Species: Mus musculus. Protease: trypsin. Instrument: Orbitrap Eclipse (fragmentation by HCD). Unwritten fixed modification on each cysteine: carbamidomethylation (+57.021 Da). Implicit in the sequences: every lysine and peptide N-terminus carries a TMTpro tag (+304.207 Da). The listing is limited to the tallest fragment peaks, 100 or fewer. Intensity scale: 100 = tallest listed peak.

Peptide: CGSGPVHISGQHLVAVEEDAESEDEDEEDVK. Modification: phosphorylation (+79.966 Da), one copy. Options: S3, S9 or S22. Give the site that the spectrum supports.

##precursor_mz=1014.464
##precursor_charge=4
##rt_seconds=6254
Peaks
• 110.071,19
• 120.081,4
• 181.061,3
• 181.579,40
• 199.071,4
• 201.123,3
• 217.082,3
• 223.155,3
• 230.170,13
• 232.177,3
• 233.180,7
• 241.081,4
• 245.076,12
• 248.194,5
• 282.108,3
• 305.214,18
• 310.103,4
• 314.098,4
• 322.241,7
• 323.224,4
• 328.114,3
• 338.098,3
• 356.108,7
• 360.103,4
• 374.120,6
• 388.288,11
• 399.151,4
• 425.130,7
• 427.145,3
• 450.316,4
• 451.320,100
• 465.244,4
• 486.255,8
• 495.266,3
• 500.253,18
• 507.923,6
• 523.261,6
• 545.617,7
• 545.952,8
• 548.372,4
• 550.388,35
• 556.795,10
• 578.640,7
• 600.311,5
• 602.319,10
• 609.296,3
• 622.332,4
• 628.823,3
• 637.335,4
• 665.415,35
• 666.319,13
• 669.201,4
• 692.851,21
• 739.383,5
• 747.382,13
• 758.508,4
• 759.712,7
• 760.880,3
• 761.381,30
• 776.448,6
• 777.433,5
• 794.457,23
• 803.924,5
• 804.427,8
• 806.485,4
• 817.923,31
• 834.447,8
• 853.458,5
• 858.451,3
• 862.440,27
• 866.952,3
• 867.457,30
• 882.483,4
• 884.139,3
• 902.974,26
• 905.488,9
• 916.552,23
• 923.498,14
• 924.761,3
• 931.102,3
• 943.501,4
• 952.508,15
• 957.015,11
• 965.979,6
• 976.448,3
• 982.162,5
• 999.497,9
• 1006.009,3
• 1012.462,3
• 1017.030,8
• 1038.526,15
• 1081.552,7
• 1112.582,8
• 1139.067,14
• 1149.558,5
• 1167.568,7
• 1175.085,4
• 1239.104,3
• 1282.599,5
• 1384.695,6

Site: S22. Peptide: CGSGPVHISGQHLVAVEEDAES[Phospho]EDEDEEDVK. Fits S22, not S9: b12 2+ at 761.381, b13 2+ at 817.923 and b14 2+ at 867.457. The assignment to S22 agrees with b12 2+ at 761.381, b13 2+ at 817.923 and b14 2+ at 867.457, while the assignment to S3 does not.

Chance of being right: 99%
Fragment ions:
451.320 → y1
665.415 → y3
550.388 → y2
817.923 → b13 2+
761.381 → b12 2+
867.457 → b14 2+
862.440 → b6
902.974 → b15 2+
794.457 → y4
692.851 → b11 2+
110.071 → immonium H
305.214 → cleaved tag
500.253 → b7 2+
952.508 → b16 2+
1038.526 → y6
1139.067 → b19 2+
923.498 → y5
666.319 → b4
245.076 → internal ED
556.795 → b8 2+
602.319 → b15 3+
905.488 → y5-H2O
999.497 → b7
545.952 → b13 3+ 13C
1017.030 → b17 2+
1112.582 → b8
834.447 → a6
759.712 → b19 3+
1081.552 → b18 2+
578.640 → b14 3+
545.617 → b13 3+
1167.568 → y7
356.108 → internal EED-H2O
507.923 → b12 3+
374.120 → internal EED
776.448 → y4-H2O
1384.695 → b11
1282.599 → y8
600.311 → b9 2+
777.433 → y4-NH3
1149.558 → y7-H2O
943.501 → b16-H2O 2+
465.244 → b1
360.103 → internal DED
217.082 → internal ED-CO
201.123 → internal IS
858.451 → b14-H2O 2+
628.823 → b10 2+
609.296 → b3
1239.104 → b21 2+